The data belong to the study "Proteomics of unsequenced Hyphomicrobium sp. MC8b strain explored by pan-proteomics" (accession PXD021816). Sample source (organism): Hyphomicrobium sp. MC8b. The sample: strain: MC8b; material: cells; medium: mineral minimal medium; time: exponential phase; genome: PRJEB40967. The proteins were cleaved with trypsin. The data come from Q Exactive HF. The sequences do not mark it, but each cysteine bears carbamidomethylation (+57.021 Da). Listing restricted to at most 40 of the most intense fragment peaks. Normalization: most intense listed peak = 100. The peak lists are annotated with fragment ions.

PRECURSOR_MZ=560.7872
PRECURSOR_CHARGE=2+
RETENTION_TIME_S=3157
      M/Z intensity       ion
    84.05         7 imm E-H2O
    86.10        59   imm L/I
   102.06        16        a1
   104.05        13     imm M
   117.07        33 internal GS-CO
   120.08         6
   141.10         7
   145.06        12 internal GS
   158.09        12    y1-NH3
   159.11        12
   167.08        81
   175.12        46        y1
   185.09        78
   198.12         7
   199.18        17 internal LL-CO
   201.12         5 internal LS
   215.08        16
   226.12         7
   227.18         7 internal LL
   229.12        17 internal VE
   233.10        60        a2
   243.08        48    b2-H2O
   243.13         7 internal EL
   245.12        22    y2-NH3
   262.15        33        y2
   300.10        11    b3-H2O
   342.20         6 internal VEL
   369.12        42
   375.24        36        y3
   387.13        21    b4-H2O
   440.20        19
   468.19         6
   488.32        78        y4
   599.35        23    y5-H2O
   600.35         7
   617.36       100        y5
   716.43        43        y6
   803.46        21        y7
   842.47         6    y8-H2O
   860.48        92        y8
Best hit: EMGSVELLSR (almost certain)
Modified residues: none; Molecular formula: C46H81N13O17S; Monoisotopic mass: 1119.5594 Da; Error: +0.4 ppm; Matched intensity: 75%; Backbone bonds with an ion: 8 of 9; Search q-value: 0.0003; Observed mass: 1119.560 Da